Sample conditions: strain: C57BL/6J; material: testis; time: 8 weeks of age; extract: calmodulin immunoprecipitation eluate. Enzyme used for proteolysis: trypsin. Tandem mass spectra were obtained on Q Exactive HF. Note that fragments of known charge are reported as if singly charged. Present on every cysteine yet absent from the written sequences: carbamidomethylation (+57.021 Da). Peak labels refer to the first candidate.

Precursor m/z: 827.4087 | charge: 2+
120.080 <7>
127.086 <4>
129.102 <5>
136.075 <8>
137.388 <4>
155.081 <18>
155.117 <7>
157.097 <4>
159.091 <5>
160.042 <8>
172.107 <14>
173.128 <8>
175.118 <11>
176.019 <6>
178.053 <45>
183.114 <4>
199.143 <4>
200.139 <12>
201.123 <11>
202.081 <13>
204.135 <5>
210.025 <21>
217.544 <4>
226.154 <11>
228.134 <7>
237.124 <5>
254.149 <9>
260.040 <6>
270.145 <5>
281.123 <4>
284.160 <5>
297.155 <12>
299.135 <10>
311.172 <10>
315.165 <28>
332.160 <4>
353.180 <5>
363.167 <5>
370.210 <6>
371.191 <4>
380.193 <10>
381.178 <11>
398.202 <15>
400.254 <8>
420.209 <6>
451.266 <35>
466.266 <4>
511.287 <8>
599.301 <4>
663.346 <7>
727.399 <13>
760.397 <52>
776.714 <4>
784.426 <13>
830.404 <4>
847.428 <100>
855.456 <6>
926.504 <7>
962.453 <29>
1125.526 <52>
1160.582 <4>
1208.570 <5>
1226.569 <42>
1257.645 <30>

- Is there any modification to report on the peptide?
  No modifications to list.

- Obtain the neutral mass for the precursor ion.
  Neutral mass = 2 × (m/z − 1.00728) = 1652.803 Da.

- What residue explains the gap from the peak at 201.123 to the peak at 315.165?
  The residue mass of asparagine (N) is 114.043, which matches the gap of 114.042.

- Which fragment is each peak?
  175.118 = y1+ +R; 451.266 = y3+ +YL; 663.346 = y5+ +PD; 760.397 = y6+ +P; 847.428 = y7+ +S; 962.453 = y8+ +D; 1125.526 = y9+ +Y; 1226.569 = y10+ +T; 201.123 = b2+ +LS; 315.165 = b3+ +N; 830.404 = y7-NH3+; 183.114 = b2-H2O+; 297.155 = b3-H2O+; 511.287 = b5-H2O+; 173.128 = a2+; 200.139 = int. NL-CO; 202.081 = int. SN; 228.134 = int. NL; 136.075 = imm Y

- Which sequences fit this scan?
  LSNLTYDSPPDYLR
Assignment confidence: very strong
Other possibilities: none

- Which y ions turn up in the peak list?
  y1, y3, y5, y6, y7, y8, y9 and y10.

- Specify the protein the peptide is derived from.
  SH3 domain-containing protein 21 (Sh3d21, Q7TSG5), residues 49 to 62.

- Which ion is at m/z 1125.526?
  What appears at m/z 1125.526 is y9+, namely the last 9 residues (YDSPPDYLR), charge 1+.